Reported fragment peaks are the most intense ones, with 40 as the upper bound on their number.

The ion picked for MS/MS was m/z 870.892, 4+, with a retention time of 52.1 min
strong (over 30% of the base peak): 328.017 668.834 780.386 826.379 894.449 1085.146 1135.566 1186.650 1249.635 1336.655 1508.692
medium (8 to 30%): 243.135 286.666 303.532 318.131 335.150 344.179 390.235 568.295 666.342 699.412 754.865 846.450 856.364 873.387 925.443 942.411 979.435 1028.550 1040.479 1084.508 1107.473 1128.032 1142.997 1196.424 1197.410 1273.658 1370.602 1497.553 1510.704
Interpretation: VQSTELC(+57.02)AGHLAGGTDSC(+57.02)QGDSGGPLVC(+57.02)FEKDK - 90%
Chemical formula: C142H226N42O54S3
Theoretical neutral mass: 3479.5392 Da
Intensity explained: 57%
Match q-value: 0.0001
Protein's organism: Homo sapiens
Peak annotations: 243.135 [int EL] | 318.131 [int STE] | 344.179 [int TEL] | 390.235 [y3] | 568.295 [y9^2] | 666.342 [y5] | 668.834 [y12^2] | 754.865 [y14^2] | 826.379 [y6] | 925.443 [y7] | 942.411 [y17^2] | 979.435 [y28^3] | 1085.146 [y31^3] | 1107.473 [y21^2] | 1135.566 [y9] | 1142.997 [y22^2] | 1249.635 [y11] | 1336.655 [y12] | 1508.692 [y14]

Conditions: The specimen is from Homo sapiens. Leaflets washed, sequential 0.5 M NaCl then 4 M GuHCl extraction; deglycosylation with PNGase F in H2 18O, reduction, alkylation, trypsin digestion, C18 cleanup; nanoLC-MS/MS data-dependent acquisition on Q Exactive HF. Sample conditions: material: aortic valve leaflet; extract: 4 M guanidine hydrochloride extract (core matrisome), deglycosylated. The protein sample was treated with trypsin for digestion. Fragment spectra were generated by HCD and measured on Q Exactive HF.